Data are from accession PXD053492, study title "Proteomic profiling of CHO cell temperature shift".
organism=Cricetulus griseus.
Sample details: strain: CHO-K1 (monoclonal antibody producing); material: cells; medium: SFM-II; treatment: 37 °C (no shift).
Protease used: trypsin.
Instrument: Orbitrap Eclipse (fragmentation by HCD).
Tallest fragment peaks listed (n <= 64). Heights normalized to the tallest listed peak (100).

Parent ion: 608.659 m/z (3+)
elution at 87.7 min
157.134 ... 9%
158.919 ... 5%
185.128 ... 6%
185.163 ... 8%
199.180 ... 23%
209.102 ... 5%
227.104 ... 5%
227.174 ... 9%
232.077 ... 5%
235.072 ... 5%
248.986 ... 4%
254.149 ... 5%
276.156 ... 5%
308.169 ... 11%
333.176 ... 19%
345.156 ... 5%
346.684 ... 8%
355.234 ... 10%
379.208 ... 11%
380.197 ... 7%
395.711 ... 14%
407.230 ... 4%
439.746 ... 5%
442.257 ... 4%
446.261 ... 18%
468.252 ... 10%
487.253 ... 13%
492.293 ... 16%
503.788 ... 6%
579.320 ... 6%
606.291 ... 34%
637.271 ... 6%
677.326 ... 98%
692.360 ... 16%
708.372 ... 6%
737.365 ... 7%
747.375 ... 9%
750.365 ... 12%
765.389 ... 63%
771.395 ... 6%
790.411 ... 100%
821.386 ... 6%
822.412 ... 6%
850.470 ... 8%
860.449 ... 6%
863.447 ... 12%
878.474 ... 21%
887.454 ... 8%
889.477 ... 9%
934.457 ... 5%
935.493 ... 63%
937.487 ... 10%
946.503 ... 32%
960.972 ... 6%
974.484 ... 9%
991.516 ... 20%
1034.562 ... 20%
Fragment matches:
276.156 → y_2
333.176 → y_3
446.261 → y_4
606.291 → y_5
677.326 → y_6
790.411 → y_7
395.711 → y_7++
889.477 → y_8
946.503 → y_9
308.169 → b_3
379.208 → b_4
492.293 → b_5
579.320 → b_6
708.372 → b_7
765.389 → b_8
878.474 → b_9
935.493 → b_10
468.252 → b_10++
1034.562 → b_11
747.375 → b_8-H2O
157.134 → int(AL-CO)
185.128 → int(AL)
209.102 → int(AH)
232.077 → int(AC[Carbamidomethyl])
345.156 → int(IAC[Carbamidomethyl])
Sequences that fit:
#1 VAHALSEGLGVIAC[Carbamidomethyl]IGEK - 0.99
Mods: carbamidomethylation on C14 | Chemical formula: C79H134N22O25S | Matched intensity: 69% | Measured neutral mass: 1822.955 Da | Stretches of unproven order: V1-H3, E17-K18
Looks chimeric with: IIQLLDDYPK, charge 2, m/z 609.34; its peaks: b_2 227.174, b_3 355.234, y_3 407.230, y_6 750.365, y_7 863.447, y_8 991.516